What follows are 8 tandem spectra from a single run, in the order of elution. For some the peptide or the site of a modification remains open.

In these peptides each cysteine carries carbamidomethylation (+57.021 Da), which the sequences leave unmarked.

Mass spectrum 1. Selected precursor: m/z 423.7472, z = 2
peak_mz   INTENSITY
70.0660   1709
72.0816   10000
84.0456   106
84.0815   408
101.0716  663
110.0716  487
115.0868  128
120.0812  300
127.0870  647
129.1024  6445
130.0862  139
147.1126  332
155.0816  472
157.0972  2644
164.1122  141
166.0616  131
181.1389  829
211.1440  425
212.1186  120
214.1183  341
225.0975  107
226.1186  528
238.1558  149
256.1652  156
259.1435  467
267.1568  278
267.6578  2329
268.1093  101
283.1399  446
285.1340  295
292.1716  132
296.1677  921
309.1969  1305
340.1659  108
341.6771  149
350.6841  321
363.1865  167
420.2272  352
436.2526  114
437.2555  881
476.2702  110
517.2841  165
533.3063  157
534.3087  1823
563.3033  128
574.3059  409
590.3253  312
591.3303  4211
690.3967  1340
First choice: GVVGPQGAR[+6.0201]
Posterior probability: 0.99
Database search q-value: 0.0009; From protein: Collagen alpha-2(I) chain (COL1A2, P08123); Residues: 157-165
Annotated peaks: imm(P) (70.0660), imm(V) (72.0816), imm(Q-NH3) (84.0456), imm(Q) (101.0716), int GP-CO (127.0870), a2 (129.1024), int GP (155.0816), b2 (157.0972), y1-NH3 (164.1122), y1 (181.1389), int PQ (226.1186), b3-H2O (238.1558), b3 (256.1652), y5-NH3 2+ (259.1435), y5 2+ (267.6578), int GPQ (283.1399), y3-NH3 (292.1716), y6 2+ (296.1677), y3 (309.1969), y4-NH3 (420.2272), y4 (437.2555), y5-NH3 (517.2841), y5 (534.3087), y6-NH3 (574.3059), y6 (591.3303), y7 (690.3967)

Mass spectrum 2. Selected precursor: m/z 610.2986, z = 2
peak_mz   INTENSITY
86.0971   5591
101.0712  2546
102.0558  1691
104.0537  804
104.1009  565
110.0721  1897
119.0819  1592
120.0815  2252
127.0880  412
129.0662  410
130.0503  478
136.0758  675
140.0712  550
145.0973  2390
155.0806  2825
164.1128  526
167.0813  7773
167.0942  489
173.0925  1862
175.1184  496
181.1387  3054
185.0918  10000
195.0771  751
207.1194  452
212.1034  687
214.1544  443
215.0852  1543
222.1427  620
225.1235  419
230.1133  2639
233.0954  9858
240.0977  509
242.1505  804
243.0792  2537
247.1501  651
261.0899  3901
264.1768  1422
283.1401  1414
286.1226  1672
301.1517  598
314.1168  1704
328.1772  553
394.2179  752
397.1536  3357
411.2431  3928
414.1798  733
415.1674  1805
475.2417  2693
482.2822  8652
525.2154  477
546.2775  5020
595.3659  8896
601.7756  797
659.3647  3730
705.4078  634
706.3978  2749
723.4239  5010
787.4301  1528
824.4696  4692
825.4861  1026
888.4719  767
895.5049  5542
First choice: EMATQLAFM[+15.9949]R[+6.0201]
Posterior probability: 0.99
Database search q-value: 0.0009; From protein: Collagen alpha-2(I) chain (COL1A2, P08123); Residues: 1249-1258
Annotated peaks: imm(L/I) (86.0971), imm(Q) (101.0712), a1 (102.0558), imm(M) (104.0537), imm(F) (120.0815), y1-NH3 (164.1128), y1 (181.1387), a2 (233.0954), b2-H2O (243.0792), b2 (261.0899), y2-CH4SO (264.1768), int ATQ-H2O (283.1401), int ATQ (301.1517), b3-H2O (314.1168), y2 (328.1772), y6 2+ (394.2179), y3-CH4SO (411.2431), b4-H2O (415.1674), y3 (475.2417), y4-CH4SO (482.2822), y4 (546.2775), y5-CH4SO (595.3659), precursor-NH3 2+ (601.7756), y5 (659.3647), y6-CH4SO (723.4239), y6 (787.4301), y7-CH4SO (824.4696), y7 (888.4719), y8-CH4SO (895.5049)

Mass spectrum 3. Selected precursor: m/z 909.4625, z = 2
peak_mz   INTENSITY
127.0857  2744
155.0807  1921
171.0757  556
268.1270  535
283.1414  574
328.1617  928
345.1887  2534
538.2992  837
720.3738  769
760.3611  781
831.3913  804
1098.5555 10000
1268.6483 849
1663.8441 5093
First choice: GPP[+15.9949]GPQGLPGLAGTAGEP[+15.9949]GR
Posterior probability: 0.35
Annotated peaks: a2 (127.0857), b2 (155.0807), int P[+15.9949]G (171.0757), b3 (268.1270), int GPQ (283.1414), y3-NH3 (328.1617), y3 (345.1887), b8 (720.3738), y8 (760.3611), y9 (831.3913), y12 (1098.5555), y14 (1268.6483), y18 (1663.8441)

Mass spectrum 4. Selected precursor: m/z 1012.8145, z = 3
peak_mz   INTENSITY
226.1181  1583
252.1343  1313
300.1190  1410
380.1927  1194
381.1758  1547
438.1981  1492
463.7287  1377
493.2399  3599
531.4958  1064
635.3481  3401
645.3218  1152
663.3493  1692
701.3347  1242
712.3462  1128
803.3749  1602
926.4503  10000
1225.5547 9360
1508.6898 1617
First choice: GLP[+15.9949]GPPGAPGPQGFQGPPGEP[+15.9949]GEPGASGPMGPR
Posterior probability: 0.15
Lower-ranked matches: GLPGPP[+15.9949]GAPGPQGFQGPPGEP[+15.9949]GEPGASGPMGPR (0.15)
Annotated peaks, taking the likeliest candidate: int PQ (226.1181), int GPP (252.1343), int GEP[+15.9949] (300.1190), int PGPQ (380.1927), int PPGE (381.1758), y10 2+ (463.7287), int P[+15.9949]GPPGA (493.2399), a8 (635.3481), b8 (663.3493), y7 (701.3347), y17 2+ (803.3749), y10 (926.4503), y13 (1225.5547), y16 (1508.6898)

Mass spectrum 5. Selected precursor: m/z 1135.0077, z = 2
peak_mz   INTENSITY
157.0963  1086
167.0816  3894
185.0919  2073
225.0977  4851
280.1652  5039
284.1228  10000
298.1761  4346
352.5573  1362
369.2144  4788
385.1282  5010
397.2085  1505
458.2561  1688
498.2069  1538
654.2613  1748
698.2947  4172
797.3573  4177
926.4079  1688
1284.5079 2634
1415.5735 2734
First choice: SHCIAEVENDEMPADLPSLAA
Posterior probability: 0.90
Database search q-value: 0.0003; From protein: Albumin (ALB, P02768); Residues: 311-331
Annotated peaks: int PS-CO (157.0963), int PS-H2O (167.0816), int PS (185.0919), b2 (225.0977), int LPS-H2O (280.1652), int PAD (284.1228), int LPS (298.1761), int PSLA (369.2144), b3 (385.1282), int PADL (397.2085), y5 (458.2561), b4 (498.2069), b6 (698.2947), b7 (797.3573), b8 (926.4079), b11 (1284.5079), b12 (1415.5735)

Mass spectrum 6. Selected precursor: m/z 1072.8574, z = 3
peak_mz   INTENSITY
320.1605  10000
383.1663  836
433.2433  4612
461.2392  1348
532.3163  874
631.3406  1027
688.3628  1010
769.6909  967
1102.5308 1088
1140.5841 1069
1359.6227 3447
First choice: [+43.0058]-YLIVVTDGHPLEGYKEPCGGLEDAVNEAK
Posterior probability: 0.40
Annotated peaks: b2 (320.1605), b3 (433.2433), y4 (461.2392), b4 (532.3163), y6 (631.3406), int PLEGYK (688.3628), y11 (1102.5308), y13 (1359.6227)

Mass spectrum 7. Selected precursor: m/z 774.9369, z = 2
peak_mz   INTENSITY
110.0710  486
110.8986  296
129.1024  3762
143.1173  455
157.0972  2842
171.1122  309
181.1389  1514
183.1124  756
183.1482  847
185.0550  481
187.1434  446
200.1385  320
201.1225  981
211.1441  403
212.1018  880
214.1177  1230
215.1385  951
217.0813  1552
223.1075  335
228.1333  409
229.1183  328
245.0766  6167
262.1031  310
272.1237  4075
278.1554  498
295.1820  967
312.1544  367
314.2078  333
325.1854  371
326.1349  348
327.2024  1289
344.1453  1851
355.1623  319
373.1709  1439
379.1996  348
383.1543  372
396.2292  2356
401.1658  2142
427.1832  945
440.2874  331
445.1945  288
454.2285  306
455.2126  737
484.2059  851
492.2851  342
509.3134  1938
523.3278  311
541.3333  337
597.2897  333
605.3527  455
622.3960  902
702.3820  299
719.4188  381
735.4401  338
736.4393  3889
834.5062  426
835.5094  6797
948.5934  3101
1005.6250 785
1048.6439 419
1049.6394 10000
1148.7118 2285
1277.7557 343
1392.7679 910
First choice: GVDEVTIVNILTNR[+6.0201]
Posterior probability: 0.99
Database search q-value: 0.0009; From protein: Annexin A2 (ANXA2, P07355); Residues: 50-63
Annotated peaks: a2 (129.1024), b2 (157.0972), y1 (181.1389), int VT-H2O (183.1124), int TI-CO (187.1434), int NI-CO (200.1385), int VT (201.1225), int VN (214.1177), int TI (215.1385), int DE-CO (217.0813), int NI (228.1333), int EV (229.1183), int DE (245.0766), b3 (272.1237), y2-NH3 (278.1554), y2 (295.1820), int VTI (314.2078), int VDE-H2O (326.1349), int IVN (327.2024), int VDE (344.1453), a4 (373.1709), y3-NH3 (379.1996), b4-H2O (383.1543), y3 (396.2292), b4 (401.1658), int IVNI (440.2874), int DEVT (445.1945), y4-NH3 (492.2851), y4 (509.3134), y5 (622.3960), y6-NH3 (719.4188), y6 (736.4393), y7 (835.5094), y8 (948.5934), y9 (1049.6394), y10 (1148.7118), y11 (1277.7557), y12 (1392.7679)

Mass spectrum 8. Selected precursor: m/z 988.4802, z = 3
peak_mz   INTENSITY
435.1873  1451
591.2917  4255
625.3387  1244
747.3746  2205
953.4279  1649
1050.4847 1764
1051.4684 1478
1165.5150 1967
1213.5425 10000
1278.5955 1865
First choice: YPPPAVESDAADIVFLIDSSEGVRPDGF
Posterior probability: 0.90
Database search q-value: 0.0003; From protein: Collagen alpha-3(VI) chain (COL6A3, P12111); Residues: 1425-1452
Annotated peaks: y4 (435.1873), y5 (591.2917), b6 (625.3387), y7 (747.3746), y10 (1050.4847), y11 (1165.5150), b12 (1213.5425), y12 (1278.5955)

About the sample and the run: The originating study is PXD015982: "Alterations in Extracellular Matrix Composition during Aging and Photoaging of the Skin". Organism(s): Homo sapiens. The study examines how intrinsic aging and photoaging change the proteomic composition of the human dermal extracellular matrix. Skin from six donors in two groups (likely young and aged) was sampled at the hip, the inner arm (sun-protected) and the forearm (sun-exposed). Each sample was split into sequential cellular, soluble ECM and insoluble ECM fractions, which were analysed separately. The sample: material: skin, hip; extract: cellular fraction (NaCl/CHAPS). Proteins were proteolysed with trypsin. Instrument used: LTQ Orbitrap Velos.